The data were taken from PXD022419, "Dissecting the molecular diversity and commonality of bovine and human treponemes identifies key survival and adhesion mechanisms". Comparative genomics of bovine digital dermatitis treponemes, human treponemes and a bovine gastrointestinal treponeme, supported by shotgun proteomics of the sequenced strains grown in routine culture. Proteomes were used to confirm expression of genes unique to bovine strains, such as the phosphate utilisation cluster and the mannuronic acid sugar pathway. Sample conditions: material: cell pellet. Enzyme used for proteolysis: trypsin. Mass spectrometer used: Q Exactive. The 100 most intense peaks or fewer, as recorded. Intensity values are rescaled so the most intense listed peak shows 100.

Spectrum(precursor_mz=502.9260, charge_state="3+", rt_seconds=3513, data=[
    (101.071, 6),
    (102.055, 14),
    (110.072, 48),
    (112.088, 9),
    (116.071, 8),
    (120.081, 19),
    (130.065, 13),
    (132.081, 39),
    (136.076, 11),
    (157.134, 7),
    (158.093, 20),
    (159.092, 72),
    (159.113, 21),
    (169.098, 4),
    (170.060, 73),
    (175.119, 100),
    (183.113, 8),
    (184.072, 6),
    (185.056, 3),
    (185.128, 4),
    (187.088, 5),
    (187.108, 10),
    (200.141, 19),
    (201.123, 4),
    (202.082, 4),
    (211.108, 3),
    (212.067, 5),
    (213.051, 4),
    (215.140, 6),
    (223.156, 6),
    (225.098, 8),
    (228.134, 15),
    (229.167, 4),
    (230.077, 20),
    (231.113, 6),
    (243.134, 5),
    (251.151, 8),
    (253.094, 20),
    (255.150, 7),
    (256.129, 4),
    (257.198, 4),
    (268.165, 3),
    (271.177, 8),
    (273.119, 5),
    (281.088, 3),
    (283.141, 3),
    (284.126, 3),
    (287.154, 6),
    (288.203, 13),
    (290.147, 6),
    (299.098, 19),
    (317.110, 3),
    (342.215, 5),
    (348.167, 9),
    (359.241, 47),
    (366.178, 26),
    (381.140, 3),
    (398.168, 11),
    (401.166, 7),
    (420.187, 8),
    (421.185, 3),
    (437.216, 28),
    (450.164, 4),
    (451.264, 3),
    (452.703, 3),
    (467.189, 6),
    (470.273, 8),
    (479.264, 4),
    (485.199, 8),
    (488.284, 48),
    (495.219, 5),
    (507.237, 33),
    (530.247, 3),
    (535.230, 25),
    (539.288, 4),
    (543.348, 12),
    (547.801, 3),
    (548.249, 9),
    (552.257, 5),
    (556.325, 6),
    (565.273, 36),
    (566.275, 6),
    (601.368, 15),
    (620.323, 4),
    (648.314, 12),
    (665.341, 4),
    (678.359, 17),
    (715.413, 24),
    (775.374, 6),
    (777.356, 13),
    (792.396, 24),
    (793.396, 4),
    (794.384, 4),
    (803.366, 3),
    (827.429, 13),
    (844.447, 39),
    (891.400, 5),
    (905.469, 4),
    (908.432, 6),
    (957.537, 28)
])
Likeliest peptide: NDSVSVLNIQFDR (99%)
Elemental formula: C64H103N19O23
Monoisotopic mass: 1505.7474 Da
Precursor error: +5.8 ppm
Intensity explained: 29%
Bond coverage: 8 of 12
Measured neutral mass: 1505.756 Da
Peak assignments:
| m/z | ion |
|---|---|
| 175.119 | y(1) |
| 565.273 | y(4) |
| 437.216 | y(3) |
| 792.396 | y(6) |
| 230.077 | b(2) |
| 158.093 | y(1)-NH3 |
| 120.081 | imm F |
| 299.098 | b(3)-H2O |
| 678.359 | y(5) |
| 398.168 | b(4)-H2O |
| 548.249 | y(4)-NH3 |
| 112.088 | imm R-NH3 |
| 485.199 | b(5)-H2O |
| 420.187 | y(3)-NH3 |
| 290.147 | y(2) |
| 566.275 | y(4) isotope |
| 101.071 | imm Q |
| 775.374 | y(6)-NH3 |
| 273.119 | y(2)-NH3 |
| 212.067 | b(2)-H2O |
| 213.051 | b(2)-NH3 |
| 793.396 | y(6) isotope |
| 202.082 | a(2) |
| 317.110 | b(3) |
| 283.141 | y(4)(2+) |
Another precursor seems to contribute: WLDHLENLEALR (3+), giving y(2) 288.203, y(3) 359.241, y(4) 488.284, b(4) 552.257, y(5) 601.368, b(5) 665.341, y(6) 715.413, b(6) 794.384, b(7) 908.432, y(8) 957.537